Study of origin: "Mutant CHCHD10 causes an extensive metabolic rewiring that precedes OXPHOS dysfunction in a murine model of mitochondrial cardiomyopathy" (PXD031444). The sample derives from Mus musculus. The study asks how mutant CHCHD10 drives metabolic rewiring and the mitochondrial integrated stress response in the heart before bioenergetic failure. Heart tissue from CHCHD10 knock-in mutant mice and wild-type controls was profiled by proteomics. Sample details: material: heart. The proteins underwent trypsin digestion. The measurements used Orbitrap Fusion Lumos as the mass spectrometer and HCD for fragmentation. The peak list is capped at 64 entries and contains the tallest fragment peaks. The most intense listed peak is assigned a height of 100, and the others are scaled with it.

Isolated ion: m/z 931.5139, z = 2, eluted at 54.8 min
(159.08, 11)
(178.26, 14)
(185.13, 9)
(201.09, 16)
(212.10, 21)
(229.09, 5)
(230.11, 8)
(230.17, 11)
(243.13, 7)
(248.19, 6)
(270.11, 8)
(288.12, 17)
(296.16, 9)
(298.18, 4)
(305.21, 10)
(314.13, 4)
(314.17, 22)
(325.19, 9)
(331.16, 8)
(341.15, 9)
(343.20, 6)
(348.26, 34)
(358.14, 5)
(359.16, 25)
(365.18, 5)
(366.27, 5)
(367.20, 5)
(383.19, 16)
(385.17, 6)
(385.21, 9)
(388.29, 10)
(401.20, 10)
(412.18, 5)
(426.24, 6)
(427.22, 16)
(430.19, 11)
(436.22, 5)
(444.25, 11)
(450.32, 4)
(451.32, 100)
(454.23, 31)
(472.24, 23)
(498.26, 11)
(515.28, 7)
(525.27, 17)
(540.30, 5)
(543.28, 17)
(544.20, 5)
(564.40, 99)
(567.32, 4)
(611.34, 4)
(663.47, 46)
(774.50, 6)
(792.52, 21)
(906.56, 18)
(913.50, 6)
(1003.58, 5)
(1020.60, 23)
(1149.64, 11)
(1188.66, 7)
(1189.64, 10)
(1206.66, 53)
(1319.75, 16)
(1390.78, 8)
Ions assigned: 451.32 [y1] | 564.40 [y2] | 663.47 [y3] | 792.52 [y4] | 906.56 [y5] | 1020.60 [y6] | 1149.64 [y7] | 1206.66 [y8] | 1319.75 [y9] | 1390.78 [y10] | 159.08 [b2] | 230.11 [b3] | 359.16 [b4] | 472.24 [b5] | 543.28 [b6] | 774.50 [y4-H2O] | 1003.58 [y6-NH3] | 1188.66 [y8-H2O] | 1189.64 [y8-NH3] | 212.10 [b3-H2O] | 341.15 [b4-H2O] | 454.23 [b5-H2O] | 525.27 [b6-H2O] | 331.16 [a4] | 444.25 [a5] | 515.28 [a6] | 185.13 [int(LA)] | 201.09 [int(AE)] | 229.09 [int(NN)] | 243.13 [int(EL)] | 270.11 [int(SAE-H2O)] | 288.12 [int(SAE)] | 296.16 [int(AEL-H2O)] | 314.17 [int(AEL)] | 358.14 [int(ENN)] | 385.21 [int(AELA)] | 401.20 [int(SAEL)] | 305.21 [intact tag]
Call: ASAELALGENNEVLK[TMTpro]
ID confidence: 99%
Error: +0.8 ppm | Protein: Aspartate aminotransferase, mitochondrial (Got2, P05202) | Protein positions: 108-122 | Organism: Mus musculus | Observed mass: 1861.013 Da